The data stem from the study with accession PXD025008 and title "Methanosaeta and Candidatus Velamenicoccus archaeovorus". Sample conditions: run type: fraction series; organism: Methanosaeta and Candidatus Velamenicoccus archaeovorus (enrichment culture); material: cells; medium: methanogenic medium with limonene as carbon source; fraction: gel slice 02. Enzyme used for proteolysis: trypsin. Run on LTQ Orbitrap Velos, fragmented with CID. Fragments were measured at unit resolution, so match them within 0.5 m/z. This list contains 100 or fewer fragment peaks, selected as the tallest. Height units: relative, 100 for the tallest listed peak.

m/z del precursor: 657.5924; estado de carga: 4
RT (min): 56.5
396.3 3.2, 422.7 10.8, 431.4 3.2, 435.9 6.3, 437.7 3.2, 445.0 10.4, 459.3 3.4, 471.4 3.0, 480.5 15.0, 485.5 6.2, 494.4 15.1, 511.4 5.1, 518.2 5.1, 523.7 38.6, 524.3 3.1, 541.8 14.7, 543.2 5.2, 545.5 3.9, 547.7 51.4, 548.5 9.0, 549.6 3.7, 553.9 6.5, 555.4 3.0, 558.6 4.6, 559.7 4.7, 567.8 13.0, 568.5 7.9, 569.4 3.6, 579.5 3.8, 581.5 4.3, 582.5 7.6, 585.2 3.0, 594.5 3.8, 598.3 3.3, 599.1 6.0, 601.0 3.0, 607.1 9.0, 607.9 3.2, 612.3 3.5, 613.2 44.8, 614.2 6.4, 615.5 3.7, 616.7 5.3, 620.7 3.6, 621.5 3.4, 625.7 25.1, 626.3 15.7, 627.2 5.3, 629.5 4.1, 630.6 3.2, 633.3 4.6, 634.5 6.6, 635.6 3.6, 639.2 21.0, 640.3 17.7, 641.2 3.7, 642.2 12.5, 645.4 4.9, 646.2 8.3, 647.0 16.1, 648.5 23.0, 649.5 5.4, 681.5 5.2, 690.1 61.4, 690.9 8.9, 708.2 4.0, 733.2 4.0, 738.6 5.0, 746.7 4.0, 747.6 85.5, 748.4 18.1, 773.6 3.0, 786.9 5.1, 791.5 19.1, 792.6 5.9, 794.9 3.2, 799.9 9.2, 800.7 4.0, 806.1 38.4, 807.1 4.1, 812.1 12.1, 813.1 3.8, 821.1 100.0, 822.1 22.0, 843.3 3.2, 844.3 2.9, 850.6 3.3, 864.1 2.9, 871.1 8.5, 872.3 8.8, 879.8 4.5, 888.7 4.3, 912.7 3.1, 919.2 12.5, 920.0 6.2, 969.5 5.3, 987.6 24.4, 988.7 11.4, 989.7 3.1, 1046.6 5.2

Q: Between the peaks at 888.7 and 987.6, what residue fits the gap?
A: The gap equals 98.9 and corresponds to valine (V), which has a residue mass of 99.1.

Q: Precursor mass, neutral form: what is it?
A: From (m/z − 1.00728) × 4 we get 2626.340 Da.

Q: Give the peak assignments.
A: b_9^2 (445.0), b_10^2 (494.4), y_14^3 (547.7), b_11^2 (567.8), y_16^3 (613.2), b_12^2 (625.7), y_17^3 (647.0), y_12^2 (690.1), y_13^2 (747.6), y_6 or b_8 (791.5), y_22^3 (806.1), y_14^2 (821.1), b_9 (888.7), y_16^2 or b_18^2 (919.2), b_10 (987.6), b_10 M+1 (988.7)

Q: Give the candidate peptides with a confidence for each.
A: VLGLHVATPVFDGASENEVKEM(ox)LR
How sure: 0.99
Other candidates: none close

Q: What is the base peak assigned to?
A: The m/z 821.1 peak is y_14^2, meaning the last 14 residues (FDGASENEVKEMLR), charge 2+.

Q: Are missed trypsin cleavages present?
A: It contains 1, located after K20.

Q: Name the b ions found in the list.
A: b9, b10, b11 and b12.

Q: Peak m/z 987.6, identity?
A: m/z: 987.6 | Ion: b_10 | Description: the first 10 residues (VLGLHVATPV), charge 1+